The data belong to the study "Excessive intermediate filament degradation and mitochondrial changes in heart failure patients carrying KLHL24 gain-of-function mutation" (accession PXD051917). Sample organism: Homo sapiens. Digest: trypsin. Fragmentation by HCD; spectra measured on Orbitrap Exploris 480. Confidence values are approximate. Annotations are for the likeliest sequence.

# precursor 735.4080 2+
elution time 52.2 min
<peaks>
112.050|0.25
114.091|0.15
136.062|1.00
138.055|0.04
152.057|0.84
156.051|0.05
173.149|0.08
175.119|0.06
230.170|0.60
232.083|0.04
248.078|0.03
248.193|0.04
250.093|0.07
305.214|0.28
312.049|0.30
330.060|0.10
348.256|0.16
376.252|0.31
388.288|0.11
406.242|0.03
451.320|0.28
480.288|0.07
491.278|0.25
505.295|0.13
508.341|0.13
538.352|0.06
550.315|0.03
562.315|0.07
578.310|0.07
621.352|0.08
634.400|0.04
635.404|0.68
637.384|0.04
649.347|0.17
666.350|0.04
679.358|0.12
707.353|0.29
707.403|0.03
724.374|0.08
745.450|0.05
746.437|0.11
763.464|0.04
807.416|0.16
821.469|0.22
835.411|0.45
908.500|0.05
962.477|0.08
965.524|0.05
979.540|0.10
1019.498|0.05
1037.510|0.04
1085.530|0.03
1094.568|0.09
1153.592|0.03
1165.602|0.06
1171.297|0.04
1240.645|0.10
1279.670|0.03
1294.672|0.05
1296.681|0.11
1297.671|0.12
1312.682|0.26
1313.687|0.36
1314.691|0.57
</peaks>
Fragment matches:
451.32 → y1 +K[+304.2071]
508.34 → y2 +G
637.38 → y3 +E
821.47 → y5 +PS
908.50 → y6 +S
965.52 → y7 +G
1094.57 → y8 +E
376.25 → b1 +[+304.2071]-A
505.30 → b2 +E
562.32 → b3 +G
649.35 → b4 +S
962.48 → b7 +PSE
1019.50 → b8 +G
348.26 → a1
621.35 → a4
305.21 → whole tag
Peptide candidates:
1. [+304.2071]-AEGSPSEGK[+304.2071] 95%
Modifications: a TMTpro tag on the N-terminus and a TMTpro tag on K9; Formula: C50[13C]14H106N12[15N]4O22; Mass error: -0.3 ppm; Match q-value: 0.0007; From protein: Ribosome-binding protein 1 (RRBP1, Q9P2E9); Precursor neutral mass: 1468.801 Da; Order not fixed by the main ion series: P5-S6
Another precursor seems to contribute: [+304.2071]-ADSEQPSK[+304.2071]/2 at m/z 735.41, with b2 491.28, y2 538.35, b3 578.31, y3 635.40, b4 707.35, y4 763.46, b5 835.41, y6 979.54